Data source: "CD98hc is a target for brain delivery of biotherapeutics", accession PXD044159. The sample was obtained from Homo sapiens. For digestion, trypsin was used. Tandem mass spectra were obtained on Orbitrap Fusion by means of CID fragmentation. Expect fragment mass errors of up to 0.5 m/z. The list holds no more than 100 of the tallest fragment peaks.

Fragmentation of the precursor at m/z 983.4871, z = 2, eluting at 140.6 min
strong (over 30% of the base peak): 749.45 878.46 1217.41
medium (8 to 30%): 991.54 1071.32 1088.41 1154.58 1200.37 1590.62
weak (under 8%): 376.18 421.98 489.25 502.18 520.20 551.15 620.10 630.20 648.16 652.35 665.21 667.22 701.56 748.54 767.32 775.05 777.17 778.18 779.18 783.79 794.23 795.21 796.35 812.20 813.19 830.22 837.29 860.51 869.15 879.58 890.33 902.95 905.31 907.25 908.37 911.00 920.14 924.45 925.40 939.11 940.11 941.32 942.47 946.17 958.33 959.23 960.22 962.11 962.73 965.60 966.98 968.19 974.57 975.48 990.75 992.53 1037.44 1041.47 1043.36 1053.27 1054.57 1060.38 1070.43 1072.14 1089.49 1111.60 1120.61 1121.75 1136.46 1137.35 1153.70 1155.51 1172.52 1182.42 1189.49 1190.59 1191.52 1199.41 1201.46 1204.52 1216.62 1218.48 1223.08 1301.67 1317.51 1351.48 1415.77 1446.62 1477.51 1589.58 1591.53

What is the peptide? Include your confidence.
#1 YEEENFYLEPYLK[+229.1629] - 0.99

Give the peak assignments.
y1: 376.18
y2: 489.25
y4: 749.45
y5: 878.46
y6: 991.54
y7: 1154.58
y8: 1301.67
y9: 1415.77
b5: 665.21
b6: 812.20
b8: 1088.41
b9: 1217.41
b11: 1477.51
b12: 1590.62
y5-H2O: 860.51
b6-NH3: 795.21
b7-NH3: 958.33
b8-H2O: 1070.43
b8-NH3: 1071.32
b9-H2O: 1199.41
b9-NH3: 1200.37
a9: 1189.49
b6-NH3 isotope: 796.35
b6 isotope: 813.19
y5 isotope: 879.58
b7-NH3 isotope: 959.23
y6 isotope: 992.53
b8-NH3 isotope: 1072.14
b8 isotope: 1089.49
y7 isotope: 1155.51
b9-NH3 isotope: 1201.46
b9 isotope: 1218.48
b12 isotope: 1591.53